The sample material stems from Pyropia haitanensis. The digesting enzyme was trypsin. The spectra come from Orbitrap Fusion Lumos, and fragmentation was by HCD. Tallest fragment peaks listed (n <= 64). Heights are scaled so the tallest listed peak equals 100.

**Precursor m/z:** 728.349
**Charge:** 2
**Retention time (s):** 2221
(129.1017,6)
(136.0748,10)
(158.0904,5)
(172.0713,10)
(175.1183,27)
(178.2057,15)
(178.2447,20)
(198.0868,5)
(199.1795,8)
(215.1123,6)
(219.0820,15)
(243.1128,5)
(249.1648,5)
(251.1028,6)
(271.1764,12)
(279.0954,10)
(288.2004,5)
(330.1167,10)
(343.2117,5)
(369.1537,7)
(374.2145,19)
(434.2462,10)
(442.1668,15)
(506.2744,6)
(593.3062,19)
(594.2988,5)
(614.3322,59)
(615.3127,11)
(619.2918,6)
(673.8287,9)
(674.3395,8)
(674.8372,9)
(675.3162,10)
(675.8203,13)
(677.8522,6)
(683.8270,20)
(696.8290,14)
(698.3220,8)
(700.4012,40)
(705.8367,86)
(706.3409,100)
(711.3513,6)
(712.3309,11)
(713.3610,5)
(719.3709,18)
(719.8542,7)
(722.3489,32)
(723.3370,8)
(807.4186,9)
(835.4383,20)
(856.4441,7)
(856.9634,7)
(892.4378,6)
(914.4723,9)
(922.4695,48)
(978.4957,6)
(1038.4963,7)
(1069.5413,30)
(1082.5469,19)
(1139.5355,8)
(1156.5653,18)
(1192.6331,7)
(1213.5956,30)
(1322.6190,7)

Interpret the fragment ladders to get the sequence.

Precursor m/z 728.349 at 2+ works out to 1454.683 Da neutral mass.

Beginning at water plus a proton (19.018), read the y ions from the C-terminus:
y1 175.1183: +156.1005 = R
y3 343.2117: +168.0934 = a mass that would fit A + P
y4 506.2744: +163.0627 = Y
y5 593.3062: +87.0318 = S
y6 722.3489: +129.0427 = E
y7 835.4383: +113.0894 = L/I
y8 922.4695: +87.0312 = S
y9 1069.5413: +147.0718 = F
y10 1156.5653: +87.0240 = S
y11 1213.5956: +57.0303 = G
Subtracting the last y ion from MH+: 242.10 = a mass that would fit N + Q

b series, read from the N-terminus, beginning at a proton (1.007):
b? 172.0713: +171.0640 = a mass that would fit G + N
b? 243.1128: +71.0415 = A

Reading, N- to C-terminus: [171.0640 Da]AGSFSLESY[168.0934 Da]R (unresolved stretches are given as masses). L is written for L/I.

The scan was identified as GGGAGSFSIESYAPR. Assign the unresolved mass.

171.0640: GGG, 171.064 by calculation
168.0934: AP, 168.090 by calculation
The peptide's calculated mass is 1454.679 Da.

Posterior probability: 0.99
Assignments:
ion	m/z
imm Y	136.0748
y1-NH3+	158.0904
b3+	172.0713
y1+	175.1183
b4+	243.1128
y3+	343.2117
b6-H2O+	369.1537
y4+	506.2744
y5+	593.3062
y6+	722.3489
y7+	835.4383
y8+	922.4695
y9+	1069.5413
y10-NH3+	1139.5355
y10+	1156.5653
y11+	1213.5956